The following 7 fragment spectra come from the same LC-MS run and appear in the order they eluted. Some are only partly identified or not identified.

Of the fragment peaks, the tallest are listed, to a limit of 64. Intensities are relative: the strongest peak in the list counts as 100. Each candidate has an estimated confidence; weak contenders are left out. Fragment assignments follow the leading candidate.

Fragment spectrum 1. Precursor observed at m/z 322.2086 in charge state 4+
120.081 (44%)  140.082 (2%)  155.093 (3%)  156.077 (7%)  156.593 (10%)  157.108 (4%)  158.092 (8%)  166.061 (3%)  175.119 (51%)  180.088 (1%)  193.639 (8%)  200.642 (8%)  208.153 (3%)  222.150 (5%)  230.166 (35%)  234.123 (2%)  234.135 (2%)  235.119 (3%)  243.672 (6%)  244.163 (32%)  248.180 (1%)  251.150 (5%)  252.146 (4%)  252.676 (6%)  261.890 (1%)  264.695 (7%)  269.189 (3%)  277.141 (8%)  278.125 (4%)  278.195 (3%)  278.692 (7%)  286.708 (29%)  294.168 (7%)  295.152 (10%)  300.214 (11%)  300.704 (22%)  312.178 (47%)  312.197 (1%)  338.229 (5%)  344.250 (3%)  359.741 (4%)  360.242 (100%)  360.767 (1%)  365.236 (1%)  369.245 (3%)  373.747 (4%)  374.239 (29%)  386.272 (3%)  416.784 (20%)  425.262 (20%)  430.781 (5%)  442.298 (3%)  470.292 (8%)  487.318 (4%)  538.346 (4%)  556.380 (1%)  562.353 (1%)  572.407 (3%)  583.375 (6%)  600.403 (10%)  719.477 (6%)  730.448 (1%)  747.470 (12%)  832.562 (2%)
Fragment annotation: 175.119 y1 | 312.178 y2 | 156.593 y2²⁺ | 425.262 y3 | 538.346 y4 | 386.272 b1 | 193.639 b1²⁺ | 487.318 b2 | 244.163 b2²⁺ | 600.403 b3 | 300.704 b3²⁺ | 747.470 b4 | 374.239 b4²⁺ | 430.781 b5²⁺ | 157.108 y1-H2O | 158.092 y1-NH3 | 294.168 y2-H2O | 295.152 y2-NH3 | 470.292 b2-NH3 | 583.375 b3-NH3 | 730.448 b4-NH3 | 365.236 b4-H2O²⁺ | 572.407 a3 | 719.477 a4 | 251.150 int. LH | 120.081 imm(F)
Possible identities:
1) [TMT6plex]-RTIFLLHR isolated at M+1 [0.99]
Theoretical neutral mass: 1283.8029 Da
Neutral mass: 1284.805 Da (M+1 peak)
Residues whose order the peaks leave open: none

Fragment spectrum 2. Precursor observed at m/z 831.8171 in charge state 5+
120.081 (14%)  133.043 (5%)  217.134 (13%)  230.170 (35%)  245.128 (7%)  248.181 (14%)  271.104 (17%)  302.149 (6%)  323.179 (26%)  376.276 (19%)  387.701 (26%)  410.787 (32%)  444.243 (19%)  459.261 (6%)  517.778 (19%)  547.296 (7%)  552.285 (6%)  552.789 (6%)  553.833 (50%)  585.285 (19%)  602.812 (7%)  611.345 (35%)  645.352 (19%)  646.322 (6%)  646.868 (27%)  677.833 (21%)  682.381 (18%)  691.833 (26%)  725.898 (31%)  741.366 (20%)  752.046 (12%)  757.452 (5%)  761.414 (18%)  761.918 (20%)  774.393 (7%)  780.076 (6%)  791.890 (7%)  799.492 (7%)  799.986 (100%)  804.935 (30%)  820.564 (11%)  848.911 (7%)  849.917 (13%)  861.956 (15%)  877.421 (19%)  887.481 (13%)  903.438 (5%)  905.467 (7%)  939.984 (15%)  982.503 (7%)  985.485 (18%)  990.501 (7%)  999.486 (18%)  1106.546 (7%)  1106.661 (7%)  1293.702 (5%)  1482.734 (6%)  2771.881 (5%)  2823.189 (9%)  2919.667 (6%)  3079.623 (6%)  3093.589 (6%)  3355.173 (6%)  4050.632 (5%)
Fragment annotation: 376.276 y1 | 820.564 y3 | 410.787 y3²⁺ | 1106.661 y6 | 553.833 y6²⁺ | 611.345 y7²⁺ | 646.868 y8²⁺ | 682.381 y9²⁺ | 725.898 y10²⁺ | 761.414 y11²⁺ | 804.935 y12²⁺ | 861.956 y13²⁺ | 905.467 y14²⁺ | 645.352 b4 | 323.179 b4²⁺ | 774.393 b5 | 387.701 b5²⁺ | 887.481 b6 | 444.243 b6²⁺ | 517.778 b7²⁺ | 691.833 b10²⁺ | 741.366 b11²⁺ | 791.890 b12²⁺ | 848.911 b13²⁺ | 877.421 b14²⁺ | 999.486 b16²⁺ | 939.984 y15-H2O²⁺ | 552.285 b8-H2O²⁺ | 602.812 b9-H2O²⁺ | 217.134 int. PF-CO | 245.128 int. PF | 302.149 int. GPF | 120.081 imm(F) | 133.043 imm(C(cam)) | 230.170 intact tag | 552.789 b8-H2O²⁺ iso1 | 761.918 y11²⁺ iso1
Possible identities:
1) [TMT6plex]-RGSDELFSTC[Carbamidomethyl]VTNGPFIM[Oxidation]SSNSASAAN[Deamidated]GNDSK[TMT6plex]K[TMT6plex] isolated at M+1 [0.90]
Theoretical neutral mass: 4153.0301 Da
Neutral mass: 4154.049 Da (M+1 peak)
Residues whose order the peaks leave open: R1-D4, S8-C10, P15-F16, I17-S19, G28-D30, S31-K32

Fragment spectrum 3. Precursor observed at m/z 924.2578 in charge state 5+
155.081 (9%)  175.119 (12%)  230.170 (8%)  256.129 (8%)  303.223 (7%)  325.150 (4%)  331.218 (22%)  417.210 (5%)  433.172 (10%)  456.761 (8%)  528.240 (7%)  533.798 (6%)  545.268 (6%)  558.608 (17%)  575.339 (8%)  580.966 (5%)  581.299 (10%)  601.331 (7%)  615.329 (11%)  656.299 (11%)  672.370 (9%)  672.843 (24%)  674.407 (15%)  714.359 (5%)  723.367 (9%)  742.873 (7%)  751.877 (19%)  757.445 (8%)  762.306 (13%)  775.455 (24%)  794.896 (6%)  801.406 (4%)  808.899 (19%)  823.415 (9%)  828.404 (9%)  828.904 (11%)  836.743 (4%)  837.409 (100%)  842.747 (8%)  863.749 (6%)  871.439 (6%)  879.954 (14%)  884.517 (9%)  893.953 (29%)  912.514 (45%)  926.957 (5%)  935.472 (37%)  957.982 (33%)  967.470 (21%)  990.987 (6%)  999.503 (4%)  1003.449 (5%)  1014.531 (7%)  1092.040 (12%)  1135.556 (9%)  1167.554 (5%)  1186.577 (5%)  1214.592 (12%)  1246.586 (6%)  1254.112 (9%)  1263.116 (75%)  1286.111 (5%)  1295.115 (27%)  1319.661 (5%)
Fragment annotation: 175.119 y1 | 672.370 y5 | 801.406 y6 | 967.470 y16²⁺ | 1167.554 y20²⁺ | 1246.586 y22²⁺ | 1295.115 y23²⁺ | 863.749 y23³⁺ | 331.218 b1 | 575.339 b3 | 674.407 b4 | 775.455 b5 | 912.514 b6 | 456.761 b6²⁺ | 533.798 b8²⁺ | 615.329 b9²⁺ | 672.843 b10²⁺ | 723.367 b11²⁺ | 751.877 b12²⁺ | 808.899 b13²⁺ | 837.409 b14²⁺ | 893.953 b15²⁺ | 957.982 b16²⁺ | 1014.531 b17²⁺ | 935.472 y16-CH4SO²⁺ | 1135.556 y20-CH4SO²⁺ | 1214.592 y22-CH4SO²⁺ | 1263.116 y23-CH4SO²⁺ | 1286.111 y23-H2O²⁺ | 757.445 b5-H2O | 714.359 b11-H2O²⁺ | 742.873 b12-H2O²⁺ | 828.404 b14-H2O²⁺ | 828.904 b14-NH3²⁺ | 303.223 a1 | 884.517 a6 | 155.081 int. PG | 256.129 int. PGT | 433.172 int. PGYD | 528.240 int. PGTSGQ | 230.170 intact tag
Possible identities:
1) [TMT6plex]-TPFVTHPGYDTGNGIQLPGTSGQQPSVGQQM[Oxidation]IFEEHGFRR isolated at M+1 [0.80]
2) [TMT6plex]-TPFVTHPGYDTGNGIQLPGTSGQQP[Oxidation]SVGQQMIFEEHGFRR isolated at M+1 [0.15]
Neutral mass: 4616.253 Da (M+1 peak)

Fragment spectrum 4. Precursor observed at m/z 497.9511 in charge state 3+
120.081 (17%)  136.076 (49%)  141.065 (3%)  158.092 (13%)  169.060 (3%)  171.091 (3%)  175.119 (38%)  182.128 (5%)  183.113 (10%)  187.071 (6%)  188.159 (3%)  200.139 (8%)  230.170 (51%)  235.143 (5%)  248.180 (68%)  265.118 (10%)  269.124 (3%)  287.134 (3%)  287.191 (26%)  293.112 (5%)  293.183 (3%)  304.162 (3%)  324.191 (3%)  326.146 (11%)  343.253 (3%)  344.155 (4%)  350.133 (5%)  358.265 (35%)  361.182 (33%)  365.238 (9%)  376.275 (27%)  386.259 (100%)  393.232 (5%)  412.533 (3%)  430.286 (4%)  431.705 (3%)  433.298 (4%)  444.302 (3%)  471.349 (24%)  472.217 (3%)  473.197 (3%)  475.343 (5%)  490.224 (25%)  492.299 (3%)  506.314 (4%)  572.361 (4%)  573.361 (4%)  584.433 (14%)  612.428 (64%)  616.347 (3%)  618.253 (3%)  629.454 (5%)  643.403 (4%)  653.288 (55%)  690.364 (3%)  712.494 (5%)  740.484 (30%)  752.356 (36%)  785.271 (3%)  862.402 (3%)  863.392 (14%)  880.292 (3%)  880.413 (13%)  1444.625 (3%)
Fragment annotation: 175.119 y1 | 304.162 y2 | 361.182 y3 | 490.224 y4 | 653.288 y5 | 752.356 y6 | 880.413 y7 | 287.191 b1 | 386.259 b2 | 612.428 b4 | 740.484 b5 | 158.092 y1-NH3 | 287.134 y2-NH3 | 344.155 y3-NH3 | 472.217 y4-H2O | 473.197 y4-NH3 | 862.402 y7-H2O | 863.392 y7-NH3 | 431.705 y7-H2O²⁺ | 358.265 a2 | 471.349 a3 | 584.433 a4 | 712.494 a5 | 169.060 int. EG-H2O | 187.071 int. EG | 265.118 int. YE-CO | 293.112 int. YE | 350.133 int. YEG | 136.076 imm(Y) | 230.170 intact tag
Possible identities:
1) [TMT6plex]-GVLIQVYEGER [0.99]
Theoretical neutral mass: 1490.8296 Da
Precursor error: +1.3 ppm
Neutral mass: 1490.831 Da
Residues whose order the peaks leave open: none

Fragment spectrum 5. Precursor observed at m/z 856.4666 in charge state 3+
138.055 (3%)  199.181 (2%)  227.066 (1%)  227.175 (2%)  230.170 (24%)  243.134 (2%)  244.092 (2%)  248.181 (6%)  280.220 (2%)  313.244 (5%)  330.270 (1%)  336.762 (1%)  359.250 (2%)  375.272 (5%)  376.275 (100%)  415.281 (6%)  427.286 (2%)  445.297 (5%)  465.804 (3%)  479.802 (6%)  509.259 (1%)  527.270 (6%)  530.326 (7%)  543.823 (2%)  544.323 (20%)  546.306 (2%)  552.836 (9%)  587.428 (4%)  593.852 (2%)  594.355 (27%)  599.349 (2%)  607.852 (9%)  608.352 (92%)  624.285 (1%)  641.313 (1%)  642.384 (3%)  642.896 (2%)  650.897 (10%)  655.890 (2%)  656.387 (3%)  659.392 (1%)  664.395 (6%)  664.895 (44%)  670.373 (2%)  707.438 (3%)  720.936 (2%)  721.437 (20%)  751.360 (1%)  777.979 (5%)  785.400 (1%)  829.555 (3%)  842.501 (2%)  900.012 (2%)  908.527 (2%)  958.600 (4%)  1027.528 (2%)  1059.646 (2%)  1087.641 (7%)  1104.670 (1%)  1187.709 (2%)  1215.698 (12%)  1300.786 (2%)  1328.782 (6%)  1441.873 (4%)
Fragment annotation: 376.275 y1 | 527.270 y2 | 641.313 y3 | 587.428 b1 | 829.555 b3 | 415.281 b3²⁺ | 958.600 b4 | 479.802 b4²⁺ | 1087.641 b5 | 544.323 b5²⁺ | 1215.698 b6 | 608.352 b6²⁺ | 1328.782 b7 | 664.895 b7²⁺ | 1441.873 b8 | 721.437 b8²⁺ | 777.979 b9²⁺ | 842.501 b10²⁺ | 900.012 b11²⁺ | 359.250 y1-NH3 | 509.259 y2-H2O | 624.285 y3-NH3 | 751.360 y4-H2O | 599.349 b6-H2O²⁺ | 655.890 b7-H2O²⁺ | 656.387 b7-NH3²⁺ | 1059.646 a5 | 1187.709 a6 | 1300.786 a7 | 199.181 int. II-CO | 227.175 int. II | 243.134 int. LE | 244.092 int. DQ | 230.170 intact tag
Possible identities:
1) [TMT6plex]-K[TMT6plex]LEEEQIILEDQNC[Trioxidation]K[TMT6plex] [0.90]
Theoretical neutral mass: 2566.3769 Da
Precursor error: +0.4 ppm
Neutral mass: 2566.378 Da
Residues whose order the peaks leave open: L2-E3

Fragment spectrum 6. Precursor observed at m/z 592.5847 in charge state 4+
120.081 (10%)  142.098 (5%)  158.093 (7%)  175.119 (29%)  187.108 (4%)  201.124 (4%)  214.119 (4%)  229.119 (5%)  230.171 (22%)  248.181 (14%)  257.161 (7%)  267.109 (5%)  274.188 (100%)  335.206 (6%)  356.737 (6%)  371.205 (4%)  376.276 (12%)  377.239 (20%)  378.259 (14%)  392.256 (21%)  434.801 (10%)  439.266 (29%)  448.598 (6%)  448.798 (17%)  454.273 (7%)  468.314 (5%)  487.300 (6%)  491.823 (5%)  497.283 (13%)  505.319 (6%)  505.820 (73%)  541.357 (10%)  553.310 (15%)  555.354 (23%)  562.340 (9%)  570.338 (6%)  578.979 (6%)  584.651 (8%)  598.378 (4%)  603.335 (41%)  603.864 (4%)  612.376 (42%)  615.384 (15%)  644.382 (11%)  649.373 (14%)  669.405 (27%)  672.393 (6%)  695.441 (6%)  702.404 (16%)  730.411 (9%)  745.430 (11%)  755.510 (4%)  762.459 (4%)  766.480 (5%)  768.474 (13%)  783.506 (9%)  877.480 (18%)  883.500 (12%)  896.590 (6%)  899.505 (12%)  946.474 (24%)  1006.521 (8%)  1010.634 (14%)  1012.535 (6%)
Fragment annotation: 175.119 y1 | 274.188 y2 | 615.384 y5 | 730.411 y6 | 877.480 y7 | 1006.521 y8 | 356.737 b4²⁺ | 783.506 b5 | 392.256 b5²⁺ | 896.590 b6 | 448.798 b6²⁺ | 1010.634 b7 | 505.820 b7²⁺ | 555.354 b8²⁺ | 612.376 b9²⁺ | 454.273 b10³⁺ | 745.430 b11²⁺ | 497.283 b11³⁺ | 584.651 b13³⁺ | 158.093 y1-NH3 | 257.161 y2-NH3 | 371.205 y3-H2O | 468.314 b2-NH3 | 695.441 b4-NH3 | 766.480 b5-NH3 | 603.864 b9-NH3²⁺ | 672.393 b10-NH3²⁺ | 755.510 a5 | 201.124 int. DL-CO | 214.119 int. NV | 229.119 int. DL | 267.109 int. HE | 120.081 imm(F) | 230.171 intact tag
Possible identities:
1) [TMT6plex]-RVINAINVNHEFDLLDVR isolated at M+1 [0.99]
Theoretical neutral mass: 2365.3069 Da
Neutral mass: 2366.310 Da (M+1 peak)
Residues whose order the peaks leave open: R1-N4, L14-D16

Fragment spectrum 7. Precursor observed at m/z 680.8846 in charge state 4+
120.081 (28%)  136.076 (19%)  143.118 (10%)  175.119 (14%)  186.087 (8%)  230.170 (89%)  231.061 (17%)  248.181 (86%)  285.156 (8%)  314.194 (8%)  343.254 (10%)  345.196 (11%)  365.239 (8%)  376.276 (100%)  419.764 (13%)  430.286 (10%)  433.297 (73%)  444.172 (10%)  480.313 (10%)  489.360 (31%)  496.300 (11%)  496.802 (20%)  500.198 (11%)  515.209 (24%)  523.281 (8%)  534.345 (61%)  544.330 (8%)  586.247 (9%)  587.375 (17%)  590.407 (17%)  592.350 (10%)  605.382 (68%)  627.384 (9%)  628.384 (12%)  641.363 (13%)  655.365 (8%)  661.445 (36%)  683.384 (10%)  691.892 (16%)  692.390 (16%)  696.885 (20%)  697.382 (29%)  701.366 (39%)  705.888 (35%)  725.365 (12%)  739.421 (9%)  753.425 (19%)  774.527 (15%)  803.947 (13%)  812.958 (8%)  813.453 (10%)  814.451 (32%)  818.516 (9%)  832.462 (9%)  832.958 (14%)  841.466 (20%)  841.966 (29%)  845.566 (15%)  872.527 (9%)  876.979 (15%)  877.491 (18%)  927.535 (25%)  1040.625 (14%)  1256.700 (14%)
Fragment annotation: 376.276 y1 | 433.297 y2 | 534.345 y3 | 605.382 y4 | 345.196 b1 | 701.366 b5 | 814.451 b6 | 927.535 b7 | 1040.625 b8 | 587.375 y4-H2O | 430.286 a2 | 230.170 intact tag
Possible identities:
1) [TMT6plex]-DLGADIILDM[Oxidation]ATLTGAQGIATGK[TMT6plex] isolated at M+1 [0.90]
Theoretical neutral mass: 2718.4879 Da
Neutral mass: 2719.509 Da (M+1 peak)
Residues whose order the peaks leave open: L2-D5, D9-I19

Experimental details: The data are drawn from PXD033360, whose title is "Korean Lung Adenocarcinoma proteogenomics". The sample was sourced from Homo sapiens. The sample: material: lung tissue; clinical group: never-smoker lung adenocarcinoma without EGFR or ALK alteration; extract: tryptic peptides, high-pH reversed-phase fraction, global proteome; fraction: 23. The peptides come from proteins digested with trypsin. Instrument: Q Exactive (fragmentation by HCD).